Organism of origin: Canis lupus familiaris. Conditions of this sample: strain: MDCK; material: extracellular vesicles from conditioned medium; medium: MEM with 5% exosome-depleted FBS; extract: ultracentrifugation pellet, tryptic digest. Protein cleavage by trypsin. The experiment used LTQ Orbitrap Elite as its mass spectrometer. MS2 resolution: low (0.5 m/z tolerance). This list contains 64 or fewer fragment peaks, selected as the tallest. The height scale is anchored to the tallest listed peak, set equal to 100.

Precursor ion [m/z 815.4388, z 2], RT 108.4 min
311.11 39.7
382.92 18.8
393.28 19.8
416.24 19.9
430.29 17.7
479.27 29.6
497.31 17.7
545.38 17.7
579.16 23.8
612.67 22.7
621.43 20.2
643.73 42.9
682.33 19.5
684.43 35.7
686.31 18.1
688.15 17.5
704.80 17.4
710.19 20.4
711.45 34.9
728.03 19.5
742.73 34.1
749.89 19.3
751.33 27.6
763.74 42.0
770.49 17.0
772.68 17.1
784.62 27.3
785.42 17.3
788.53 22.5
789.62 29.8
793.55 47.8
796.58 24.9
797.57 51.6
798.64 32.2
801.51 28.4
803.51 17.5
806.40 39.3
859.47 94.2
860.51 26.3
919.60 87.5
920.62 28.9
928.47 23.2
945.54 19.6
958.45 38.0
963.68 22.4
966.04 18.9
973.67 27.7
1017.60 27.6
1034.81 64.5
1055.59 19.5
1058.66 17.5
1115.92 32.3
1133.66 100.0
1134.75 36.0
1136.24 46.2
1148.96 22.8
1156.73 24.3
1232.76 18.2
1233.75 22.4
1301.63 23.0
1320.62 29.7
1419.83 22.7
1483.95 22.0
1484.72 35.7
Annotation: 545.38 (y4), 919.60 (y7 +LTC[+57.0215]), 1034.81 (y8 +D), 1133.66 (y9 +V), 1232.76 (y10 +V), 710.19 (y12^2 +VS), 311.11 (b3 +PNV), 497.31 (b5 +SV), 711.45 (b7 +VD), 621.43 (b11^2), 1483.95 (b13 +LE), 742.73 (b13^2), 788.53 (y6-H2O), 1017.60 (y8-NH3), 479.27 (b5-H2O), 920.62 (y7 iso1), 1134.75 (y9 iso1)
Match: PNVSVVDLTC[+57.0215]RLEK 0.99
Mods: carbamidomethylation on C10
Molecular formula: C69H120N20O23S
Error: +4.6 ppm
Share of listed intensity explained: 32%
Bonds covered: 9 of 13
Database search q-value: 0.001
Specificity: one end was not made by the enzyme
Residues the ladder does not order: P1-N2, L8-C10, L12-E13